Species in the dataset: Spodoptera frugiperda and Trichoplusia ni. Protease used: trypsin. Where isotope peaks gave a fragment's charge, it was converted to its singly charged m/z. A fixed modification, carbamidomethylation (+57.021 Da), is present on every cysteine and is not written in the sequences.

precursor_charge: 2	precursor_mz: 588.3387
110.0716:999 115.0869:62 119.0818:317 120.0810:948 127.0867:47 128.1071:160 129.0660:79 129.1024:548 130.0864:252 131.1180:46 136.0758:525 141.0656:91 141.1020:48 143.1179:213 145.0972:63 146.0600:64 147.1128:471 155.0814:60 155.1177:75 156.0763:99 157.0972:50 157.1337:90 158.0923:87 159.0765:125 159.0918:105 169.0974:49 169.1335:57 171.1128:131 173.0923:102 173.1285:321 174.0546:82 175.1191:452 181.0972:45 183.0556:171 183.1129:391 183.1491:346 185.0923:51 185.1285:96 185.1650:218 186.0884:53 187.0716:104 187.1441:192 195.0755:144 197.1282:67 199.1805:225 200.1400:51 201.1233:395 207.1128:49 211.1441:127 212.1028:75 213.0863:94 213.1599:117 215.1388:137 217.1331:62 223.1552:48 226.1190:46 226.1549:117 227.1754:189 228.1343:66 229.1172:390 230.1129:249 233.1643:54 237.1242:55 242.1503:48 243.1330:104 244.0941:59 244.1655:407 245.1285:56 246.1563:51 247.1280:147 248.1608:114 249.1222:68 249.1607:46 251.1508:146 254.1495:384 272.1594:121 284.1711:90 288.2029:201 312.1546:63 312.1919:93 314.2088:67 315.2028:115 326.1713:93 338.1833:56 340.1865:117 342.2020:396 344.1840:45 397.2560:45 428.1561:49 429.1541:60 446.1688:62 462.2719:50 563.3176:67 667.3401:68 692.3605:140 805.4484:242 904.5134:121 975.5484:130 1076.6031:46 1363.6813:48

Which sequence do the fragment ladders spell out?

The precursor at m/z 588.3387 with charge 2+ has a neutral mass of 1174.663 Da.

The y-ion series, read from the C-terminus, with a start of 19.018 (water plus a proton):
y1 147.1128: +128.0950 = K
y2 244.1655: +97.0527 = P
y3 315.2028: +71.0373 = A
y4 462.2719: +147.0691 = F
y5 563.3176: +101.0457 = T
y6 692.3605: +129.0429 = E
y7 805.4484: +113.0879 = L/I
y8 904.5134: +99.0650 = V
y9 975.5484: +71.0350 = A
y10 1076.6031: +101.0547 = T
Final y -> MH+: 99.07 = V

b series, read from the N-terminus, beginning at a proton (1.007):
b2 201.1233: +200.1160 = possibly L/I + S, or T + V
b3 272.1594: +71.0361 = A

matched_peptide = VTAVLETFAPK; calculated_mass = 1174.660 Da. These steps cannot tell L from I.

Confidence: almost certain
Labelled peaks: 147.1128 [y1] | 244.1655 [y2] | 315.2028 [y3] | 462.2719 [y4] | 563.3176 [y5] | 692.3605 [y6] | 805.4484 [y7] | 904.5134 [y8] | 975.5484 [y9] | 1076.6031 [y10] | 201.1233 [b2] | 272.1594 [b3] | 129.1024 [y1-H2O] | 130.0864 [y1-NH3] | 226.1549 [y2-H2O] | 183.1129 [b2-H2O] | 254.1495 [b3-H2O] | 173.1285 [a2] | 326.1713 [internal-LET-H2O] | 342.2020 [internal-VLE] | 344.1840 [internal-LET] | 120.0810 [imm F]